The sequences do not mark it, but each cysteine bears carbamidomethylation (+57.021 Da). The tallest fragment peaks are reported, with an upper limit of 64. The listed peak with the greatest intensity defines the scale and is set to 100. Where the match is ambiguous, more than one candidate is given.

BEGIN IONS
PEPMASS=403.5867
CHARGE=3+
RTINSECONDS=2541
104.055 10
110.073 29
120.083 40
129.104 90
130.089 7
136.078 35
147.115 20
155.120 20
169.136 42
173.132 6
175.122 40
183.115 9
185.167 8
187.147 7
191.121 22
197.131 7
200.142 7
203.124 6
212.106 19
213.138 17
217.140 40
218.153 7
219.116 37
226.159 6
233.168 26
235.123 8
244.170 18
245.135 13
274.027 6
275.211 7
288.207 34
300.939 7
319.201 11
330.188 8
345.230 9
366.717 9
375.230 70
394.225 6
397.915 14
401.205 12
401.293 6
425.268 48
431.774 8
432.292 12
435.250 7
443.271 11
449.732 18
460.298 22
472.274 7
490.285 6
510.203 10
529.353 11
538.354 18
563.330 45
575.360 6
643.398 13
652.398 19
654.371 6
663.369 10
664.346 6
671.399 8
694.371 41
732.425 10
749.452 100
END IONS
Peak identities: y1 +R = 175.12, y2 +I = 288.21, y3 +H = 425.27, y3++ = 213.14, y4 +I = 538.35, y5 +N = 652.40, y6 +P = 749.45, y6++ = 375.23, y7++ +I = 431.77, b2 +KA = 200.14, b4 +FI = 460.30, b6 +PN = 671.40, y6-NH3 = 732.43, y6-NH3++ = 366.72, b2-NH3 = 183.12, b3-NH3 = 330.19, b4-NH3 = 443.27, b6-NH3 = 654.37, a6 = 643.40, internal-AF-CO = 191.12, internal-PN = 212.11, internal-AF = 219.12, imm(H) = 110.07, imm(F) = 120.08
Proposed peptide: KAFIPNIHIR
Chance of being right: 99%
Theoretical neutral mass: 1207.7190 Da
Precursor mass error: +15.9 ppm
Backbone bonds with an ion: 8 of 9
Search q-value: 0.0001
Precursor neutral mass: 1207.738 Da
Residues the ladder does not order: K1-A2

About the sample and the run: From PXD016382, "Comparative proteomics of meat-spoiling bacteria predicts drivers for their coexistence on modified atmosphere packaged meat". The sample: material: bacterial cells; medium: meat simulation medium; time: exponential growth phase. Digestion of the proteins employed trypsin. Instrument: Q Exactive HF-X (fragmentation by HCD).